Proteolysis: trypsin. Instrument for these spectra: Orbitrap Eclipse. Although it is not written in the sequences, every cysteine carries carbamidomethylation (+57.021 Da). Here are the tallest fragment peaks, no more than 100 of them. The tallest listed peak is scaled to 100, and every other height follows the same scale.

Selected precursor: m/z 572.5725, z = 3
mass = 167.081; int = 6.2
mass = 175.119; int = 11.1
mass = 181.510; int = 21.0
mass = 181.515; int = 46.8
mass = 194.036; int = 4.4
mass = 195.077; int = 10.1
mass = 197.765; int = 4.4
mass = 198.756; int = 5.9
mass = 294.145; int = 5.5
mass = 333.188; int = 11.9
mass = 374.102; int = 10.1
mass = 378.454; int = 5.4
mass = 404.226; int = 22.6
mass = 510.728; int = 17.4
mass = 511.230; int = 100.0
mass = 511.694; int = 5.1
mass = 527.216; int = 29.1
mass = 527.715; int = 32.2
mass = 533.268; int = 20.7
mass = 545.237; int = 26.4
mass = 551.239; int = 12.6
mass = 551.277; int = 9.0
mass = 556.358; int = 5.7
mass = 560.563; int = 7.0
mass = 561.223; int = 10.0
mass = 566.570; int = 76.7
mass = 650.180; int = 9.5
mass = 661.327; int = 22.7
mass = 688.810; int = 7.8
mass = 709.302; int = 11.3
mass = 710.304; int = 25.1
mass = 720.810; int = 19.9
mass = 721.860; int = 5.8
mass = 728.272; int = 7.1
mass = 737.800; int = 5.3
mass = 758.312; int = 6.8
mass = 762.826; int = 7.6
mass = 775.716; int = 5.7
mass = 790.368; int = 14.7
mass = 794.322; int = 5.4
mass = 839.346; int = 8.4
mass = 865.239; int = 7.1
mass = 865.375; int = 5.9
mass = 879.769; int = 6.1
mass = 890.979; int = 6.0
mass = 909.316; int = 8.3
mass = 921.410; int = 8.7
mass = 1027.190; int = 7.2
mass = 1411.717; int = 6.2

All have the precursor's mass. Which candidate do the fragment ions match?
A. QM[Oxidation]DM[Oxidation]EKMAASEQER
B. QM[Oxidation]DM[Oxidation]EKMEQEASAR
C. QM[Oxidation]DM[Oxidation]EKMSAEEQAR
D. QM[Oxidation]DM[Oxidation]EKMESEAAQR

B, which is QM[Oxidation]DM[Oxidation]EKMEQEASAR.

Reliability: 0.98
Fragment ions: y1 = 175.119; y3 = 333.188; b3-17 = 374.102; y4 = 404.226; y5 = 533.268; prec-64^3 = 551.239; prec-18^3 = 566.570; b5-17 = 650.180; y6 = 661.327; y12-64^2 = 688.810; y12^2 = 720.810; y7 = 790.368; y13^2 = 794.322; b7-17 = 909.316; y8 = 921.410